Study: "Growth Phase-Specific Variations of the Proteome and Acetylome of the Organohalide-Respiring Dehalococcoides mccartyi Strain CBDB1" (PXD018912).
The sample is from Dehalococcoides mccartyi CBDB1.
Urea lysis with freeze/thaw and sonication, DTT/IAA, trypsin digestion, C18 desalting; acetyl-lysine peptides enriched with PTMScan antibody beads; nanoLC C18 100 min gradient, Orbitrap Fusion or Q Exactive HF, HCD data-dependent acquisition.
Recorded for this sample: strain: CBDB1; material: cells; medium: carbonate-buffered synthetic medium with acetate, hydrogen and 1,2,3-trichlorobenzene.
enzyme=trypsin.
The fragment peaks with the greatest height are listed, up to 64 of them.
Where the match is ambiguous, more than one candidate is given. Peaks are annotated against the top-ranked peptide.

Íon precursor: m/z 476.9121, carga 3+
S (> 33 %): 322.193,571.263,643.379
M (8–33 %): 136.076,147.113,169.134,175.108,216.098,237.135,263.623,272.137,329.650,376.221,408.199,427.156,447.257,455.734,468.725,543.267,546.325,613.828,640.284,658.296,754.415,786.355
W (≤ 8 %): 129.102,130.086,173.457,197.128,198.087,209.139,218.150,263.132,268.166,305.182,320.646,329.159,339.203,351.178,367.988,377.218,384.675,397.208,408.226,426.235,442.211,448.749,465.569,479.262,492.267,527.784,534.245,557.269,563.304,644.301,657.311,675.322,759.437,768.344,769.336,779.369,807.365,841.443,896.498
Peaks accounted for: 147.113: y1, 218.150: y2, 305.182: y3, 376.221: y4, 447.257: y5, 546.325: y6, 643.379: y7, 322.193: y7^2, 237.135: b2, 351.178: b3, 408.199: b4, 571.263: b5, 658.296: b6, 329.650: b6^2, 786.355: b7, 442.211: b8^2, 129.102: y1-18, 130.086: y1-17, 754.415: y8-17, 377.218: y8-18^2, 841.443: y9-17, 640.284: b6-18, 320.646: b6-18^2, 768.344: b7-18, 384.675: b7-18^2, 209.139: a2, 543.267: a5, 169.134: int. PV-28, 197.128: int. PV, 198.087: int. SQ-18, 216.098: int. SQ, 268.166: int. PVA, 339.203: int. PVAA, 426.235: int. PVAAS, 136.076: imm(Y)
Top hit: HVNGYSQPVAASAK (confidence 99%)
Mods: none
Theoretical neutral mass: 1427.7157 Da
Error: -0.9 ppm
Share of listed intensity explained: 72%
Cleavages seen: 12 of 13
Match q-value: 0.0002
From protein: Vitamin B12-dependent ribonucleotide reductase (nrdA, A0A916KLQ9)
Location: 709-722
Observed mass: 1427.714 Da